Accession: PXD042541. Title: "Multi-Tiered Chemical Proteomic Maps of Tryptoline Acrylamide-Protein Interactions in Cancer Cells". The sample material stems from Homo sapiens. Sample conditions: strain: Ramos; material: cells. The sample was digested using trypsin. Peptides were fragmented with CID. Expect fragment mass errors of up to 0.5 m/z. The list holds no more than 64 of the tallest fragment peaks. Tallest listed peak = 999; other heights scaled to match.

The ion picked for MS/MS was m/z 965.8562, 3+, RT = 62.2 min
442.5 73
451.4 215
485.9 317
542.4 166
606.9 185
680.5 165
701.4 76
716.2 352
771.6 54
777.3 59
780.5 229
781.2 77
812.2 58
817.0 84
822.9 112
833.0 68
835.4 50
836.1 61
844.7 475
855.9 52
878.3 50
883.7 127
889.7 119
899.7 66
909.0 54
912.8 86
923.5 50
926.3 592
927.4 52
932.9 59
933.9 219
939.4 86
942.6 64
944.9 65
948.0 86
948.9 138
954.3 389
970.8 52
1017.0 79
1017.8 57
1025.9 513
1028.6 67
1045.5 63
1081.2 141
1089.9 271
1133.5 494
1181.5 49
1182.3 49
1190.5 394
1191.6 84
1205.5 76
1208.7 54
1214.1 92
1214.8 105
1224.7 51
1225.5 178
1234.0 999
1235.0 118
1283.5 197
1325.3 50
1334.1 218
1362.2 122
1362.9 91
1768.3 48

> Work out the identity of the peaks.
ion	m/z
y16++	1234.0
y10++	926.3
y12++	1025.9
y14++	1133.5
y9++	844.7
y15++	1190.5
b17-H2O++	954.3
y7++	716.2
y3++	485.9
y13++	1089.9
y8++	780.5
y18++	1334.1
y1+	451.4
y17++	1283.5
y5++	606.9
y4++	542.4
y6++	680.5
y2+	883.7
y18+++	889.7
y16+++	822.9
b19-H2O++	1214.1
y16-H2O+++	817.0
b7-NH3+	701.4
y2++	442.5
b10+	1045.5
b11+	1208.7
y17+++	855.9
y3+	970.8
y16-H2O++	1224.7
y19+++	923.5

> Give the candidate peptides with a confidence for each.
QTTVSNSQQAYQEAFEISK[+304.2071]K[+304.2071] (99%)

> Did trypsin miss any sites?
1 found, after K19.

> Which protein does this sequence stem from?
14-3-3 protein beta/alpha (YWHAB, P31946), residues 141 to 160.